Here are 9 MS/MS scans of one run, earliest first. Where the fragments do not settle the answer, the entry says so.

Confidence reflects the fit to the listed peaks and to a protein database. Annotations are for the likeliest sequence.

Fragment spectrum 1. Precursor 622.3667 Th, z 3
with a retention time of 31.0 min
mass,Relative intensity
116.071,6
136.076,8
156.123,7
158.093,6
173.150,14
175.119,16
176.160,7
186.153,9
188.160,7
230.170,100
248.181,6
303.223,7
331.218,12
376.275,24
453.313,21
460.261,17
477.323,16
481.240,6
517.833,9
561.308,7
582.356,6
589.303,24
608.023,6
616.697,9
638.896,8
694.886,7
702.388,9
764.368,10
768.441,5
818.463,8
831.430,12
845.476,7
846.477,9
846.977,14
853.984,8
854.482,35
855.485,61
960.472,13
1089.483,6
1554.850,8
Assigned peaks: 376.275 is y(1) | 453.313 is y(4)++ | 517.833 is y(5)++ | 582.356 is y(6)++ | 638.896 is y(7)++ | 331.218 is b(1) | 460.261 is b(2) | 589.303 is b(3) | 702.388 is b(4) | 831.430 is b(5) | 960.472 is b(6) | 303.223 is a(1) | 561.308 is a(3) | 616.697 is parent-NH3+++ | 230.170 is cleaved tag
Peptide candidates:
  [TMT6plex]-TEELEEATK[TMT6plex]K[TMT6plex] (0.65)
  [TMT6plex]-TEELEEAK[TMT6plex]TK[TMT6plex] (0.10)
Neutral mass: 1864.078 Da

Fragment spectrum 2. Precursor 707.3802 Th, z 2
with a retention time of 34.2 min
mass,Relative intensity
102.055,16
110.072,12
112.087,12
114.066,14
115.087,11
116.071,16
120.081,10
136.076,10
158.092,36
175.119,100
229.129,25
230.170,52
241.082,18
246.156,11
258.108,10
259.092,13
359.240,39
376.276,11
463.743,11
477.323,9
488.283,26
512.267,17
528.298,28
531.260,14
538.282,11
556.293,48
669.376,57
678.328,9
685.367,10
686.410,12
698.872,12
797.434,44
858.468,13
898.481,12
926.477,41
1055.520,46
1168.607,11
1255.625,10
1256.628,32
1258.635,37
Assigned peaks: 175.119 is y(1) | 246.156 is y(2) | 359.240 is y(3) | 488.283 is y(4) | 858.468 is y(7) | 556.293 is b(3) | 669.376 is b(4) | 797.434 is b(5) | 926.477 is b(6) | 1055.520 is b(7) | 1168.607 is b(8) | 158.092 is y(1)-NH3 | 229.129 is y(2)-NH3 | 538.282 is b(3)-H2O | 528.298 is a(3) | 898.481 is a(6) | 698.872 is parent-NH3++ | 241.082 is EE-H2O internal | 258.108 is QE internal | 259.092 is EE internal | 102.055 is imm(E) | 112.087 is imm(R-NH3) | 230.170 is cleaved tag
Peptide candidates:
  [TMT6plex]-D[Dehydrated]QTLQEELAR (0.75)
  [TMT6plex]-DQT[Dehydrated]LQEELAR (0.10)
Neutral mass: 1412.746 Da

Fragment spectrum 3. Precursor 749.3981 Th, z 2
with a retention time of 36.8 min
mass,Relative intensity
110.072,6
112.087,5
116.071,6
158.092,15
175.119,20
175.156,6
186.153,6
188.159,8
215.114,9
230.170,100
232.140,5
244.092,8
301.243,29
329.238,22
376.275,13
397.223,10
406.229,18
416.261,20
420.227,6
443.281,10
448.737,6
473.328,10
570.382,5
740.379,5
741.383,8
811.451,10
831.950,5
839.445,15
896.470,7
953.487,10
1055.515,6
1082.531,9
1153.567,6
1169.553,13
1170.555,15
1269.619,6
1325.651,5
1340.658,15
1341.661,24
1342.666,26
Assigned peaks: 175.119 is y(1) | 232.140 is y(2) | 416.261 is y(4) | 1055.515 is y(11) | 1169.553 is y(12) | 329.238 is b(1) | 443.281 is b(2) | 740.379 is b(5) | 839.445 is b(6) | 896.470 is b(7) | 953.487 is b(8) | 1082.531 is b(9) | 1153.567 is b(10) | 158.092 is y(1)-NH3 | 215.114 is y(2)-NH3 | 741.383 is y(8)-NH3 | 301.243 is a(1) | 811.451 is a(6) | 244.092 is GGE internal | 112.087 is imm(R-NH3) | 230.170 is cleaved tag | 1170.555 is y(12) 13C
Peptide candidates:
  [TMT6plex]-VNAD[Dehydrated]EVGGEALGR (0.80)
  [TMT6plex]-VNADE[Dehydrated]VGGEALGR (0.05)
Neutral mass: 1496.782 Da

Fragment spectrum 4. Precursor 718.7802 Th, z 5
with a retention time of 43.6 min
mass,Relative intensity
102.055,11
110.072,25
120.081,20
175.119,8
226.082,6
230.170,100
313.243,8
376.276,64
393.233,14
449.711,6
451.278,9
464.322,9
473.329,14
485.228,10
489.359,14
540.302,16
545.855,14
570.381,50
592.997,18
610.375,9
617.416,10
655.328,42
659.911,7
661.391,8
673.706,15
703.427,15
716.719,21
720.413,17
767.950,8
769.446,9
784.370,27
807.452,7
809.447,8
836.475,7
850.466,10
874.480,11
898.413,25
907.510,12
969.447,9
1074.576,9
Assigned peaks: 376.276 is y(1) | 473.329 is y(2) | 570.381 is y(3) | 464.322 is y(4)++ | 545.855 is y(5)++ | 610.375 is y(6)++ | 659.911 is y(7)++ | 703.427 is y(8)++ | 767.950 is y(9)++ | 836.475 is y(10)++ | 807.452 is y(14)+++ | 850.466 is y(15)+++ | 393.233 is b(1) | 540.302 is b(2) | 655.328 is b(3) | 784.370 is b(4) | 898.413 is b(5) | 969.447 is b(6) | 102.055 is imm(E) | 110.072 is imm(H) | 120.081 is imm(F) | 230.170 is cleaved tag
Peptide candidates:
  [TMT6plex]-YFDENAAEDFEK[TMT6plex]HESVEYK[TMT6plex]PPK[TMT6plex] via the M+1 peak (0.99)
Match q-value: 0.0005 | Neutral mass: 3588.865 Da (M+1 peak)

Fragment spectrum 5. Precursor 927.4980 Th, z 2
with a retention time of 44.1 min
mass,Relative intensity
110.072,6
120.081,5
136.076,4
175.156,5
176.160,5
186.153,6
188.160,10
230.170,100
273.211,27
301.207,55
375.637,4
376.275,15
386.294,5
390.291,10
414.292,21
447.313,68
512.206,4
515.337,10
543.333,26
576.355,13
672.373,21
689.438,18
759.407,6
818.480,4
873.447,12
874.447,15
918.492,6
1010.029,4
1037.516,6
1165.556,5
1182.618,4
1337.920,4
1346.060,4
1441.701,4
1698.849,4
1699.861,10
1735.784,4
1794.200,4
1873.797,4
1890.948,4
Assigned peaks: none made
Peptide candidates: no confident match
Neutral mass: 1852.981 Da

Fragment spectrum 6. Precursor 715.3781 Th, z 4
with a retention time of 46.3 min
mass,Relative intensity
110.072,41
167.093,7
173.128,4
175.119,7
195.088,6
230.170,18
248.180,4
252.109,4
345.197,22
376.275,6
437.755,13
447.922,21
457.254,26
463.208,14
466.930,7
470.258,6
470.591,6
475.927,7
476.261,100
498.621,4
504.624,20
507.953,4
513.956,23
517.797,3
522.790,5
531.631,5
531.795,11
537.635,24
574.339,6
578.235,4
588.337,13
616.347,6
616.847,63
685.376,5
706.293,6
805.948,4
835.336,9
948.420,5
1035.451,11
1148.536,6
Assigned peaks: 175.119 is y(1) | 463.208 is y(3) | 578.235 is y(4) | 706.293 is y(5) | 835.336 is y(6) | 948.420 is y(7) | 1035.451 is y(8) | 1148.536 is y(9) | 345.197 is b(1) | 437.755 is b(4)++ | 531.795 is b(6)++ | 588.337 is b(7)++ | 616.847 is b(8)++ | 685.376 is b(9)++ | 457.254 is b(9)+++ | 476.261 is b(10)+++ | 513.956 is b(11)+++ | 805.948 is b(12)++ | 537.635 is b(12)+++ | 522.790 is b(6)-H2O++ | 167.093 is GH-CO internal | 195.088 is GH internal | 252.109 is GHG internal | 110.072 is imm(H) | 230.170 is cleaved tag
Peptide candidates:
  [TMT6plex]-N[Deamidated]GK[TMT6plex]DSTIGHGLAVLSLEQDC[Carbamidomethyl]QR via the M+1 peak (0.90)
Neutral mass: 2857.483 Da (M+1 peak)

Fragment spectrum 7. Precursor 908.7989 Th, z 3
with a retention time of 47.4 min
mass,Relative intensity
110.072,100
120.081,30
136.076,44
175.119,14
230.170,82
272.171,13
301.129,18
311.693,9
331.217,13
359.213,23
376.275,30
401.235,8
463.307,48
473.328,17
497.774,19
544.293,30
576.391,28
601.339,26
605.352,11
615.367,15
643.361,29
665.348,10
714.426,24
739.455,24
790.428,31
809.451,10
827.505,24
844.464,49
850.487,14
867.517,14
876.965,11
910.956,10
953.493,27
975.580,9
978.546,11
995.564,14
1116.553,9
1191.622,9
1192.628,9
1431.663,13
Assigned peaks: 175.119 is y(1) | 272.171 is y(2) | 311.693 is y(5)++ | 497.774 is y(9)++ | 359.213 is b(1) | 601.339 is b(3) | 714.426 is b(4) | 827.505 is b(5) | 1191.622 is b(8) | 605.352 is y(5)-NH3 | 331.217 is a(1) | 110.072 is imm(H) | 120.081 is imm(F) | 230.170 is cleaved tag | 1192.628 is b(8) 13C
Peptide candidates:
  [TMT6plex]-ELELLFGC[Carbamidomethyl]HVEGDAAETPPRPR via the M+2 peak (0.90)
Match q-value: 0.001 | Neutral mass: 2723.375 Da (M+2 peak)

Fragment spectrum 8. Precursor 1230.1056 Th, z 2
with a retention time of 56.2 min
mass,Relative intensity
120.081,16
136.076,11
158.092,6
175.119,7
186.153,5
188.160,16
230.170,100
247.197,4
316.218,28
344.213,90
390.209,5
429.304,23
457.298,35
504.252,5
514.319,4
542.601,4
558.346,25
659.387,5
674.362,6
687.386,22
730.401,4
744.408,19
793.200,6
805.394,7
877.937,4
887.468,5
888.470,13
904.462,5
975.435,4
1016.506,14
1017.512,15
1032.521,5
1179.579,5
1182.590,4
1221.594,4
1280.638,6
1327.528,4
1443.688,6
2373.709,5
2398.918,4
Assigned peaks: 175.119 is y(1) | 390.209 is y(4) | 504.252 is y(5) | 674.362 is y(7) | 805.394 is y(8) | 904.462 is y(9) | 1032.521 is y(10) | 1443.688 is y(13) | 344.213 is b(1) | 457.298 is b(2) | 558.346 is b(3) | 687.386 is b(4) | 744.408 is b(5) | 887.468 is b(6) | 1016.506 is b(7) | 1179.579 is b(8) | 1280.638 is b(9) | 158.092 is y(1)-NH3 | 316.218 is a(1) | 429.304 is a(2) | 659.387 is a(4) | 1221.594 is parent-NH3++ | 120.081 is imm(F) | 136.076 is imm(Y) | 230.170 is cleaved tag | 1017.512 is b(7) 13C
Peptide candidates:
  [TMT6plex]-NLTEGE[Methyl]EYTFQVMAVNSAGR (0.85)
Mass error: -1.4 ppm | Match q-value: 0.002 | Neutral mass: 2458.197 Da

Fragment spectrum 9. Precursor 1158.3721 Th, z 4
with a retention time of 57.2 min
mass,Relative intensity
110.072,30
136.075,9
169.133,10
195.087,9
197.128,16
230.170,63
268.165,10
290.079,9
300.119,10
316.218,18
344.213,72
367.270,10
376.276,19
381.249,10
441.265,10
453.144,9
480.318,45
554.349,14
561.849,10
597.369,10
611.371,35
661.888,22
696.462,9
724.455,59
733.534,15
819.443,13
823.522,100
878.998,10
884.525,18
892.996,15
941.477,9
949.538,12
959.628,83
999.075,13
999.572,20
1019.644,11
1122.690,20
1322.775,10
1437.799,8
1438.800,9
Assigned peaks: 376.276 is y(1) | 733.534 is y(2) | 367.270 is y(2)++ | 959.628 is y(4) | 480.318 is y(4)++ | 1122.690 is y(5) | 561.849 is y(5)++ | 597.369 is y(6)++ | 1322.775 is y(7) | 661.888 is y(7)++ | 1437.799 is y(8) | 344.213 is b(1) | 441.265 is b(2) | 554.349 is b(3) | 611.371 is b(4) | 724.455 is b(5) | 823.522 is b(6) | 1019.644 is b(8) | 892.996 is b(15)++ | 949.538 is b(16)++ | 999.075 is b(17)++ | 316.218 is a(1) | 696.462 is a(5) | 169.133 is VP-CO internal | 195.087 is GH internal | 197.128 is VP internal | 268.165 is PLG internal | 290.079 is C[Carbamidomethyl]E internal | 381.249 is PLGL internal | 453.144 is C[Carbamidomethyl]EY internal | 110.072 is imm(H) | 136.075 is imm(Y) | 230.170 is cleaved tag | 999.572 is b(17)++ 13C | 1438.800 is y(8) 13C
Peptide candidates:
  [TMT6plex]-NPLGLVPVLENSQGHLVTESVITC[Carbamidomethyl]EYLDEAYPEK[TMT6plex]K[TMT6plex] via the M+1 peak (0.85)
Neutral mass: 4629.459 Da (M+1 peak)

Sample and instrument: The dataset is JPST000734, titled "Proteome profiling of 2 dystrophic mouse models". Biological source: Mus musculus. The sample: strain: C57BL/6 background; material: tibialis anterior muscle; health: mixed: healthy and Duchenne muscular dystrophy models; multiplexed genotypes: wild type, mdx, mdx52 (3 mice each); fraction: IEF fraction 50. Cleavage enzyme: trypsin. The peptide ions were fragmented by HCD; the mass spectrometer was Q Exactive.